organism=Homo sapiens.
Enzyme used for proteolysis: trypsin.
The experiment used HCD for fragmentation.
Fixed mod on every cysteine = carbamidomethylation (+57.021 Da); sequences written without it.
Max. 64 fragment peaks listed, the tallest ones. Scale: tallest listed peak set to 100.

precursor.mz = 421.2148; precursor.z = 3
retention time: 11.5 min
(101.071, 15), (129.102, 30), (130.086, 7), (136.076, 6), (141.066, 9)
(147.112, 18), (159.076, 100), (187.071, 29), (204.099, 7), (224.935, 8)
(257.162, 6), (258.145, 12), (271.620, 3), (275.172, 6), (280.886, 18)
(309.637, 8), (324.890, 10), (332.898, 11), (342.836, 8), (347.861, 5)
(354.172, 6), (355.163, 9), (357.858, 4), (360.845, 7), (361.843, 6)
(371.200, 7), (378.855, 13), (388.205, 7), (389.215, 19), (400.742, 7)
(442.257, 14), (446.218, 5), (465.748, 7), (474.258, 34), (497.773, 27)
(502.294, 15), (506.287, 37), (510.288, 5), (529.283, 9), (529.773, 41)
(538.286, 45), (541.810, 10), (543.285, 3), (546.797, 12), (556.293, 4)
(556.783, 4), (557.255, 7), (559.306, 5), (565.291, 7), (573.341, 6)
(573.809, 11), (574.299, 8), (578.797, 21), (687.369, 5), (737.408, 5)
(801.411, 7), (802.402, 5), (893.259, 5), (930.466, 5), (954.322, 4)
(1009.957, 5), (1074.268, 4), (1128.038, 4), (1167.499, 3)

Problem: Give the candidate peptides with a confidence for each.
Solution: {"DAQM[+15.9949]RAAINQK": 0.99}

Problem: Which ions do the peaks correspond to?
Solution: y1 = 147.112; y2 = 275.172; y3 = 389.215; y4 = 502.294; y5 = 573.341; y7++ = 400.742; y8++ = 474.258; y9++ = 538.286; y10++ = 573.809; b2 = 187.071; b5++ = 309.637; y1-H2O = 129.102; y1-NH3 = 130.086; y2-H2O = 257.162; y2-NH3 = 258.145; y8-CH4SO++ = 442.257; y8-NH3++ = 465.748; y9-CH4SO++ = 506.287; y9-NH3++ = 529.773; y10-CH4SO++ = 541.810; y10-NH3++ = 565.291; a2 = 159.076; internal-M[+15.9949]RAA = 446.218; imm(Q) = 101.071

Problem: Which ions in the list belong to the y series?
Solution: y1, y2, y3, y4, y5, y7, y8, y9 and y10.

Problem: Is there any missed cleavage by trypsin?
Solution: 1, C-terminal to R5.

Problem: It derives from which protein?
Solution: Transcription and mRNA export factor ENY2 (ENY2, Q9NPA8), residues 9 to 19.